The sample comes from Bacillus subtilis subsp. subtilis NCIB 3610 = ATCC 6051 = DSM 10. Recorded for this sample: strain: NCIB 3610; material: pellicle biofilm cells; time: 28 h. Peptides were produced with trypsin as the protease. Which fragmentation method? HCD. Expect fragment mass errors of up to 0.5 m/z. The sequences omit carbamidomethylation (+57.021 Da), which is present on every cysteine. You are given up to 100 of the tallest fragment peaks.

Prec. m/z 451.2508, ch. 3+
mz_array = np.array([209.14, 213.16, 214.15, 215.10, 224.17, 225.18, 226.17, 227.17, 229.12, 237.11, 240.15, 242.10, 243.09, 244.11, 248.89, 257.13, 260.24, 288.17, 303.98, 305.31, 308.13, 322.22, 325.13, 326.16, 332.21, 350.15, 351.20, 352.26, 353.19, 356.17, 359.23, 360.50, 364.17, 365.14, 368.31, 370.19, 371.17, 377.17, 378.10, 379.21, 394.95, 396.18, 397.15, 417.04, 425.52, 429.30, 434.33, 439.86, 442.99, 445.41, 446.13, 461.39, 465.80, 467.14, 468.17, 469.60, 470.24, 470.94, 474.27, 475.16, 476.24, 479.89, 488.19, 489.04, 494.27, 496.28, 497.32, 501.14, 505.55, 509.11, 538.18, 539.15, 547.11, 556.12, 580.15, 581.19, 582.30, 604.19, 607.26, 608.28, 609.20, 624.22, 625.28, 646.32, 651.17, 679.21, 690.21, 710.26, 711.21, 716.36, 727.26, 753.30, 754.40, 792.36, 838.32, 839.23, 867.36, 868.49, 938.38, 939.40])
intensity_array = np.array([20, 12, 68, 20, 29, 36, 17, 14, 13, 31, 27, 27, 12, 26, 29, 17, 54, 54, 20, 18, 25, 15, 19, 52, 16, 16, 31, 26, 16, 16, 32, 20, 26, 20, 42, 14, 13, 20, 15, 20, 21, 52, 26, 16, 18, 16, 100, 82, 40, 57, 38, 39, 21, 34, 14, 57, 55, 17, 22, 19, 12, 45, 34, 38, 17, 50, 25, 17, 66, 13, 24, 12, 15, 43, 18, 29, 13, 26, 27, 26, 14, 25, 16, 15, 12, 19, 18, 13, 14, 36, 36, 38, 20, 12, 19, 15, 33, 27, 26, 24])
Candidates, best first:
- QLTAANEQHVIK - almost certain
Molecular formula: C58H98N18O19
Calculated mass: 1350.7256 Da
Cleavages seen: 9 of 11
Source protein: Plipastatin synthase subunit E (ppsE, O31827)
Position in protein: 1050-1061
Protein's organism: Bacillus subtilis
Order taken from the database: Q1-L2, I11-K12
Annotated peaks: 214.15 a2; 242.10 b2; 260.24 y2; 325.13 b3-H2O; 359.23 y3; 377.17 y6++; 434.33 y7++; 445.41 precursor-H2O+++; 469.60 y8++; 496.28 y4; 505.55 y9++; 556.12 y10++; 624.22 y5; 753.30 y6; 754.40 y6 isotope; 867.36 y7; 938.38 y8